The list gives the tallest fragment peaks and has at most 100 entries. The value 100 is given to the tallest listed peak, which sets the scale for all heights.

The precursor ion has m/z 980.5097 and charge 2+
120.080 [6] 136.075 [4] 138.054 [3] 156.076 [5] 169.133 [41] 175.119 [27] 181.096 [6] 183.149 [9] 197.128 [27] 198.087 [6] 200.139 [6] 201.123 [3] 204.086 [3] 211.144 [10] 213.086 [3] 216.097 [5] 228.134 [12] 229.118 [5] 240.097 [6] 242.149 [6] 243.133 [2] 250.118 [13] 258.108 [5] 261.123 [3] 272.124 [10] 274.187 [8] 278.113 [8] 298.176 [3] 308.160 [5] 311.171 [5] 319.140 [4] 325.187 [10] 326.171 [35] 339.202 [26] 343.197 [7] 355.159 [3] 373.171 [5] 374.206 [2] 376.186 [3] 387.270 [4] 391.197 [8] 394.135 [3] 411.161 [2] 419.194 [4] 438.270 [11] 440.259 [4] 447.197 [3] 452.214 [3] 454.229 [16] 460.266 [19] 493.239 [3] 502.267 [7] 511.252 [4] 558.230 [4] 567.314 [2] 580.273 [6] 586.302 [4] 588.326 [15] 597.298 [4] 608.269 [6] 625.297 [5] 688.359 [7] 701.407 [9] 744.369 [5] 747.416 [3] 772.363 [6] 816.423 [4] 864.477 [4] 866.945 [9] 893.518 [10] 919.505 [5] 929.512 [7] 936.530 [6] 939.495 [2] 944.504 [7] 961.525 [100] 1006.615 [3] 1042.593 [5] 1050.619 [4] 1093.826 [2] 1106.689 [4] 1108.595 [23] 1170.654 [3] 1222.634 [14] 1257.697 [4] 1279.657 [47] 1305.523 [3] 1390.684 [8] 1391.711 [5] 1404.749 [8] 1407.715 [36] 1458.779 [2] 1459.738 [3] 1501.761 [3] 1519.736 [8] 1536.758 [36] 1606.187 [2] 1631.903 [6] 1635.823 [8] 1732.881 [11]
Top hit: (+43.01)-ALPVEQGNFPYLQWVR
Conf.: 99%
Modified residues: carbamylation on the N-terminus; Monoisotopic mass: 1959.0003 Da; Error: +2.3 ppm; Species: Homo sapiens; Stretches of unproven order: A1-L2
Annotation:
imm. F 120.080
imm. Y 136.075
int(PV-28) 169.133
y1 175.119
int(LP-28) 183.149
int(PV) 197.128
a2 200.139
int(VE-28) 201.123
int(LP) 211.144
b2 228.134
int(VE) 229.118
int(EQ-18) 240.097
int(LQ) 242.149
int(EQ) 258.108
int(PY) 261.123
y2 274.187
int(PVE-18) 308.160
int(GNF) 319.140
b3 325.187
int(PVE) 326.171
int(PYL) 374.206
int(QGNF) 447.197
int(PVEQ) 454.229
y3 460.266
int(PYLQ) 502.267
int(PVEQG) 511.252
y4 588.326
int(PVEQGN) 625.297
y5 701.407
y6 864.477
y14^2 866.945
y7-17 944.504
y7 961.525
y8 1108.595
y9 1222.634
y10 1279.657
y11-17 1390.684
y11 1407.715
y12-17 1519.736
y12 1536.758
y13 1635.823
y14 1732.881

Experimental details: Species of origin: Homo sapiens. Sample conditions: clinical group: histologically normal; time: adult; material: monocytes; extract: basic reversed-phase peptide fractionation; method: basic reversed-phase fractionation, LTQ Orbitrap Elite; fraction: 05. Fragmentation: HCD.